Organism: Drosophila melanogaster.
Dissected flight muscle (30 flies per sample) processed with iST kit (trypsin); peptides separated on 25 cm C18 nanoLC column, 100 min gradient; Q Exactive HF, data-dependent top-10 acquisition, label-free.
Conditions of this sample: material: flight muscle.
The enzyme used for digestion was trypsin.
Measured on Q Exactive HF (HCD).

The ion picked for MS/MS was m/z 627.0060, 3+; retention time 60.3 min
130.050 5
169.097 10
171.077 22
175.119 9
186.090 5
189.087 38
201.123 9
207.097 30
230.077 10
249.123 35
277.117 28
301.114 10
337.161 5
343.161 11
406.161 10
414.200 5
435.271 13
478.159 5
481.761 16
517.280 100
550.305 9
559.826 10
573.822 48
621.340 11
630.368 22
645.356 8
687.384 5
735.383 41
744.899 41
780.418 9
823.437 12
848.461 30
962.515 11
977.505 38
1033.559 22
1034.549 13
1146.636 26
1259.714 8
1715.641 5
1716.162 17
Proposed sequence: AQHIRELNALLNDAIST, probability 0.99
Modified residues: none | Calculated mass: 1877.9959 Da | Explained intensity: 61% | Bond coverage: 10 of 16 | Source protein: 2-oxoglutarate dehydrogenase, mitochondrial (Ogdh1, A8JNU6) | Protein's organism: Drosophila melanogaster | Measured neutral mass: 1877.996 Da
Fragment annotation: y2-H2O (189.087); internal-IS (201.123); y2 (207.097); internal-ND (230.077); internal-NDA (301.114); b3 (337.161); internal-LND (343.161); internal-LNDA (414.200); b8++ (481.761); b9++ (517.280); b10++ (573.822); b11++ (630.368); b12++ (687.384); b6 (735.383); b13++ (744.899); b14++ (780.418); b8 (962.515); b9 (1033.559); b10 (1146.636); b11 (1259.714)